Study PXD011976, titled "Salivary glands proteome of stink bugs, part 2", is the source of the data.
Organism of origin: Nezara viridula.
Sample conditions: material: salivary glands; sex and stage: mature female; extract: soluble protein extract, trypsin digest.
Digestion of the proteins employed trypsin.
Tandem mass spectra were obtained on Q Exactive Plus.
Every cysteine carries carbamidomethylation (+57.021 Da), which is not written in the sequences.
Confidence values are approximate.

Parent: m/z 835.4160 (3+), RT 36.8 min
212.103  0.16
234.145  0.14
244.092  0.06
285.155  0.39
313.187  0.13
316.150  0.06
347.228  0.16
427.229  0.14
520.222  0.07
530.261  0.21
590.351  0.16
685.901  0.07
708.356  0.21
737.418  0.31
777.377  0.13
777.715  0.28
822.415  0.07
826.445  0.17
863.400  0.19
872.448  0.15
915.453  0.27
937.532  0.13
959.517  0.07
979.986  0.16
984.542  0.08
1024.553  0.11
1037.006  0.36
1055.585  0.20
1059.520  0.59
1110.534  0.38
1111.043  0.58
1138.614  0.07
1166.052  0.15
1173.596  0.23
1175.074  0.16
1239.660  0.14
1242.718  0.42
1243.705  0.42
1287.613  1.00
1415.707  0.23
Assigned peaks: 520.222 -> y4 | 863.400 -> y7 | 1059.520 -> y9 | 530.261 -> y9^2 | 1287.613 -> y11 | 1415.707 -> y12 | 708.356 -> y12^2 | 822.415 -> y14^2 | 915.453 -> y16^2 | 979.986 -> y17^2 | 1037.006 -> y18^2 | 1110.534 -> y19^2 | 285.155 -> b3 | 1166.052 -> y20-NH3^2 | 244.092 -> internal NE | 316.150 -> internal ESV | 1111.043 -> y19^2+i
Possible peptides:
- GVQFNESVEVKPMPVTEIDEEK [90%]
PTMs: none
Molecular formula: C109H174N26O39S
Precursor error: +4.4 ppm
Matched intensity: 55%
Backbone bonds with an ion: 10 of 21
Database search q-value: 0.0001
Protein's organism: Nezara viridula
Measured neutral mass: 2503.226 Da
Order not shown by the fragments: G1-Q3, S7-V8, E9-V10, P12-M13, P14-V15, T16-I18, D19-K22